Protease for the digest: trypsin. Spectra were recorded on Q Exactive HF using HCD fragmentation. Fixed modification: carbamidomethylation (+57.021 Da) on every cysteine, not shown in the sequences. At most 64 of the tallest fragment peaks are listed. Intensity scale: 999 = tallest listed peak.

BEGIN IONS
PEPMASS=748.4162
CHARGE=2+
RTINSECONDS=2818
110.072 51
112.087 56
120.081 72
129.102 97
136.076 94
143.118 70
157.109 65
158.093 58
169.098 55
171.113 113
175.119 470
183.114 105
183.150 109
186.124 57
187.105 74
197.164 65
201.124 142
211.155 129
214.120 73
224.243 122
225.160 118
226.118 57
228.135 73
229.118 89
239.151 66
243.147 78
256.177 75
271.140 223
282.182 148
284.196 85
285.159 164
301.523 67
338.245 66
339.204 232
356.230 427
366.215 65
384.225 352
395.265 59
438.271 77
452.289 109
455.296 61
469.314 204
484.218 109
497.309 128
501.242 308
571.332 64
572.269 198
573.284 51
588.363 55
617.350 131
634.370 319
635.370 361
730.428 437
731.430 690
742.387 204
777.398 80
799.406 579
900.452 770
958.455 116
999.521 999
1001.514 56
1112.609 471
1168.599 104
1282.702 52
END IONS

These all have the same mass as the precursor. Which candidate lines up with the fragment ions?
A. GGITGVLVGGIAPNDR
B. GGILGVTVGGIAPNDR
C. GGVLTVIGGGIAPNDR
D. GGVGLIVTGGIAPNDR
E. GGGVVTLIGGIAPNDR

D - GGVGLIVTGGIAPNDR. Matching b and y ions: 6 for A, 8 for B, 7 for C, 12 for D and 6 for E.

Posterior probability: 99%
Identified fragments: 112.087 immonium R-NH3; 143.118 internal GL-CO; 157.109 y1-H2O; 158.093 y1-NH3; 169.098 internal AP; 171.113 internal GL; 175.119 y1; 183.114 internal VT-H2O; 186.124 a3; 201.124 internal VT; 214.120 b3; 228.135 internal GGI; 243.147 a4; 271.140 b4; 282.182 internal IAP; 284.196 internal GLI; 339.204 internal GIAP; 356.230 a5; 366.215 b5-H2O; 384.225 b5; 469.314 a6; 484.218 y4-NH3; 497.309 b6; 501.242 y4; 742.387 y7; 799.406 y8; 900.452 y9; 999.521 y10; 1112.609 y11; 1282.702 y13